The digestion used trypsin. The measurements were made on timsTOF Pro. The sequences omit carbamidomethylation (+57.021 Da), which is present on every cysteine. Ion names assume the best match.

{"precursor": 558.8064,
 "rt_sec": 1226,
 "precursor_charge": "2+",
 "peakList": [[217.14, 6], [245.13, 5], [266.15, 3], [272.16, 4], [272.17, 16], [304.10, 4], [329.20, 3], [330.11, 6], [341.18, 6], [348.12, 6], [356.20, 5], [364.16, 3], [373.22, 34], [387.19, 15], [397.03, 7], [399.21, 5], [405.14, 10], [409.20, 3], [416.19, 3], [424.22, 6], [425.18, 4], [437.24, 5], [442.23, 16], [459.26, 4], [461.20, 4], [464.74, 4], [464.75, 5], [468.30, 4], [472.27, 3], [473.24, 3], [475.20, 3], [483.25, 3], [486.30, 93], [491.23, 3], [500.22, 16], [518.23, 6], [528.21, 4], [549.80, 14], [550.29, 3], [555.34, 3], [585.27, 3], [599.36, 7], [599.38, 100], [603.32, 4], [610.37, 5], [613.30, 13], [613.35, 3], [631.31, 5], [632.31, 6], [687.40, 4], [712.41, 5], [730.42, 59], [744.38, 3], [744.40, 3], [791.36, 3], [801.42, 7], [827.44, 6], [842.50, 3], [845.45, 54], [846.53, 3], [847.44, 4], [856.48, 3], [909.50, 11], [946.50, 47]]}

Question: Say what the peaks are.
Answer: int ML-28 = 217.14; int ML = 245.13; b3 = 272.16; y2 = 272.17; int TDM-18 = 330.11; int TDM = 348.12; y3-17 = 356.20; y3 = 373.22; b4 = 387.19; int MLLT = 459.26; y8-18^2+ = 464.75; y4-18 = 468.30; y4 = 486.30; b5-18 = 500.22; b5 = 518.23; precursor-18^2+ = 549.80; precursor-17^2+ = 550.29; y5 = 599.38; b6-18 = 613.30; b6 = 631.31; y6-18 = 712.41; y6 = 730.42; b7 = 744.40; b8-18 = 827.44; b8 = 845.45; y8 = 946.50

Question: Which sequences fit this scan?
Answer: GLTDMLLTPR
Confidence: 0.99